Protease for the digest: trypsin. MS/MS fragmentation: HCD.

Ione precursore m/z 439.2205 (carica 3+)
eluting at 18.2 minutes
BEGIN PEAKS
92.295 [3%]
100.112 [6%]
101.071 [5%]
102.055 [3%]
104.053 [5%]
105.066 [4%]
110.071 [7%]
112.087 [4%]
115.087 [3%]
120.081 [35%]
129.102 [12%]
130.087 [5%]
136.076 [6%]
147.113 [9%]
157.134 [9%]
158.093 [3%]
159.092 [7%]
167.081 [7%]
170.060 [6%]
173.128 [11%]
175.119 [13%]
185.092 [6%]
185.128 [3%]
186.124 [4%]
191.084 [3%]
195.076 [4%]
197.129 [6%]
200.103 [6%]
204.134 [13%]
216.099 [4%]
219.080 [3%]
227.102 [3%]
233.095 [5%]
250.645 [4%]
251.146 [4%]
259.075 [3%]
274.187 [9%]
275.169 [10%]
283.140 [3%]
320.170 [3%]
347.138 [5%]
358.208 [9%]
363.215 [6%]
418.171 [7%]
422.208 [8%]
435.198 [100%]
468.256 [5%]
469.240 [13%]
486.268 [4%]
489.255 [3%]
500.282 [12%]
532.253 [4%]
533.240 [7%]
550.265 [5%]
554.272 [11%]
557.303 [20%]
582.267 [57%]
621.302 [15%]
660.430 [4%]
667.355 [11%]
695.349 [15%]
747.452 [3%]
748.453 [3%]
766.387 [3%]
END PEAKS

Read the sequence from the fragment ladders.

The precursor, m/z 439.2205 with charge state 3+, has neutral mass 1314.640 Da.

With water plus a proton (19.018) as the starting point, the y ladder from the C-terminus reads:
y1 147.113: +128.095 = K
y2 204.134: +57.021 = G
y3 275.169: +71.035 = A
y4 422.208: +147.039 = M(+15.99)
y5 550.265: +128.057 = Q
y6 621.302: +71.037 = A
From the end of the y ladder to the whole peptide (MH+): 694.34 = an unassigned stretch

b ladder, starting at 1.007 for a proton, read from the N-terminus:
b2 320.170: +319.163 = a gap (could be R + Y, in either order)
b3 435.198: +115.028 = D
b4 582.267: +147.069 = F
b5 695.349: +113.082 = L/I
b6 766.387: +71.038 = A

Partial sequence: [319.163 Da]DFLAQM(+15.99)AGK. L is written for L/I.

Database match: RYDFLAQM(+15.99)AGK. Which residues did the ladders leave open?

319.163 Da is RY, whose residues add up to 319.164.
Calculated mass 1314.639 Da; observed 1314.640 Da.

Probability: 99%
Peak labels: 147.113 y1, 204.134 y2, 275.169 y3, 422.208 y4, 550.265 y5, 621.302 y6, 320.170 b2, 435.198 b3, 582.267 b4, 695.349 b5, 766.387 b6, 129.102 y1-H2O, 130.087 y1-NH3, 186.124 y2-H2O, 358.208 y4-CH4SO, 486.268 y5-CH4SO, 533.240 y5-NH3, 557.303 y6-CH4SO, 418.171 b3-NH3, 554.272 a4, 667.355 a5, 157.134 int LA-CO, 185.128 int LA, 191.084 int M(+15.99)A-CO, 200.103 int AQ, 219.080 int M(+15.99)A, 347.138 int AQM(+15.99), 101.071 imm Q, 104.053 imm M, 112.087 imm R-NH3, 120.081 imm F, 136.076 imm Y